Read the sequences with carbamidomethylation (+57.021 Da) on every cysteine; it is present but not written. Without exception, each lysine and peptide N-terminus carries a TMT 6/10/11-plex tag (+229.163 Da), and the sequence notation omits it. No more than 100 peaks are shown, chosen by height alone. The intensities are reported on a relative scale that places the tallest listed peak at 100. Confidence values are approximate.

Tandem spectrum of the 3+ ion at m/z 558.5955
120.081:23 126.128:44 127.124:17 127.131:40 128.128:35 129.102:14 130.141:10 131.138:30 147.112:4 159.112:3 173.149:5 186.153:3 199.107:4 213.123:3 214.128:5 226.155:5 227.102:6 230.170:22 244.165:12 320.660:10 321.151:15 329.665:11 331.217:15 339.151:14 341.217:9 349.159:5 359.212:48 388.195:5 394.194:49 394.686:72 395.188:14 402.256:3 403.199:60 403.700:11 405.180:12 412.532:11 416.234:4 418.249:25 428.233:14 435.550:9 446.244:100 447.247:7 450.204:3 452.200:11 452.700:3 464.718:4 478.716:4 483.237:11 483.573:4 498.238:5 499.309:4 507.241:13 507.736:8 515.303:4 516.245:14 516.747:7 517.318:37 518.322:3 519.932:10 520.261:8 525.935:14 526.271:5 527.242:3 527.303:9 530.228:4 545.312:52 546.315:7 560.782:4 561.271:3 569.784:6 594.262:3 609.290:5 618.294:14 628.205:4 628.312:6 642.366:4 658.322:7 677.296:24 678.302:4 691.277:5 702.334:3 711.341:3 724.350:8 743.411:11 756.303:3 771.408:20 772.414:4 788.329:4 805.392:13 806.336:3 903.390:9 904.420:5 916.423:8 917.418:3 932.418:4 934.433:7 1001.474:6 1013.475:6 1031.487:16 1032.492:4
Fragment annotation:
mz,ion
120.081,imm. F
126.128,tag reporter
127.124,tag reporter
127.131,tag reporter
128.128,tag reporter
130.141,tag reporter
131.138,tag reporter
230.170,tag ion
331.217,y2
428.233,y3-H2O
446.244,y3
447.247,y3 13C
525.935,precursor-H3PO4+++
526.271,precursor-H3PO4+++ 13C
530.228,b2
677.296,b3
678.302,b3 13C
788.329,b4-H2O
806.336,b4
Best candidate: GY(ph)FEHREDRR [very likely, 85%]; something else [long shot, 15%]
Formula: C66[13C]4H106N22[15N]O23P
Theoretical neutral mass: 1672.7674 Da
Observed mass: 1672.765 Da
Order not shown by the fragments: G1-Y2, H5-E7

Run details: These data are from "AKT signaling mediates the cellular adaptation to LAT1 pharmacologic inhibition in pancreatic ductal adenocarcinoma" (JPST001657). Sample species: Homo sapiens. The sample was digested using trypsin. Spectrometer: Q Exactive.